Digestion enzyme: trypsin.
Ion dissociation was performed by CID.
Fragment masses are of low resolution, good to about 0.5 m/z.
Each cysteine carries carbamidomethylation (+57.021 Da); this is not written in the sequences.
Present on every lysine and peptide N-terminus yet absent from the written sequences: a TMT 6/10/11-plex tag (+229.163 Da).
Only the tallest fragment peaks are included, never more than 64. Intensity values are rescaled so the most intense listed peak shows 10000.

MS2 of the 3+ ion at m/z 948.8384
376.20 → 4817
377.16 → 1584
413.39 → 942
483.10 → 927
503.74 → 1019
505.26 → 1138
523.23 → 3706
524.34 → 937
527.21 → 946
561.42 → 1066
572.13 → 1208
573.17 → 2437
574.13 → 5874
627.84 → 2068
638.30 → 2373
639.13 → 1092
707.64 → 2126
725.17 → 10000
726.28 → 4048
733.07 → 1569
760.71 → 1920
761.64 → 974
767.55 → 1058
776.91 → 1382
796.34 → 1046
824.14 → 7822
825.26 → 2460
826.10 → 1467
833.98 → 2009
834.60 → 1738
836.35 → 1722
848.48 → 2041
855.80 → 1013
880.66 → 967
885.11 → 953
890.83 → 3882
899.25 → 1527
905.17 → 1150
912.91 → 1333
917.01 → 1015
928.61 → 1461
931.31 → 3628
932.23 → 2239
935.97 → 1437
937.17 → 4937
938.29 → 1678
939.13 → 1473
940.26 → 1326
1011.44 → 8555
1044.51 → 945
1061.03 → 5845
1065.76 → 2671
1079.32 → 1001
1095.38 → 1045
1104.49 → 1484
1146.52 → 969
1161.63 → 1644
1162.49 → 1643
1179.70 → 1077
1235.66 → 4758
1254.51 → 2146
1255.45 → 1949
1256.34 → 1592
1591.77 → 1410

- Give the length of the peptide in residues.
  22 residues long.

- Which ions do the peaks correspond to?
  376.20 is y1 | 377.16 is y1 13C | 505.26 is y2-H2O | 523.23 is y2 | 524.34 is y2 13C | 627.84 is b10 2+ | 638.30 is y3 | 639.13 is y3 13C | 725.17 is y4 | 726.28 is y4 13C | 733.07 is b12 2+ | 767.55 is b13-H2O 2+ | 796.34 is y12 2+ | 824.14 is y5 | 825.26 is y5 13C | 833.98 is b14 2+ | 890.83 is b15 2+ | 937.17 is y6 | 938.29 is y6 13C | 1011.44 is b17 2+ | 1061.03 is b18 2+ | 1065.76 is y7 | 1104.49 is b19 2+ | 1161.63 is b20 2+ or y8-NH3 | 1254.51 is b10 | 1255.45 is b10 13C

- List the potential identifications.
  ASDHEGLLSDPLSDLQLVSDFK
Certainty: high

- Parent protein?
  Rab11 family-interacting protein 1 (RAB11FIP1, Q6WKZ4), residues 927 to 948.

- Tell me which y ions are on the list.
  y1, y2, y3, y4, y5, y6, y7 and y12.